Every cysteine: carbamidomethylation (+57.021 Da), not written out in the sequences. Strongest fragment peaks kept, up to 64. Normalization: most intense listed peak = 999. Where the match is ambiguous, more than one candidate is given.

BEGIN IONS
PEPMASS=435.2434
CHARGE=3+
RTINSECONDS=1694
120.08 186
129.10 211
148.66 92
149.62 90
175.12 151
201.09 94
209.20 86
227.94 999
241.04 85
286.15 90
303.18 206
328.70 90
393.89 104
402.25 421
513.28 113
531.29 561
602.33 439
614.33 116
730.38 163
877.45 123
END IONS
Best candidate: QGKLFGAAEVQR (very high, 99%)
Modifications: none | Monoisotopic mass: 1302.7044 Da | Precursor mass error: +3.0 ppm | Precursor neutral mass: 1302.708 Da | Residues the ladder does not order: Q1-L4, G6-A7
Annotation: 531.29 [y4], 602.33 [y5], 402.25 [y3], 303.18 [y2], 120.08 [immonium F], 730.38 [y7], 175.12 [y1], 877.45 [y8], 614.33 [b6-NH3], 513.28 [y4-H2O], 201.09 [int. AE], 286.15 [y2-NH3]

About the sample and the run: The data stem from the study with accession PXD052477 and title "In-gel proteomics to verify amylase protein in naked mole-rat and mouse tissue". The study covers Mus musculus and Heterocephalus glaber. Enzyme: trypsin. The instrument in this experiment was Orbitrap Exploris 480; ions were fragmented by HCD.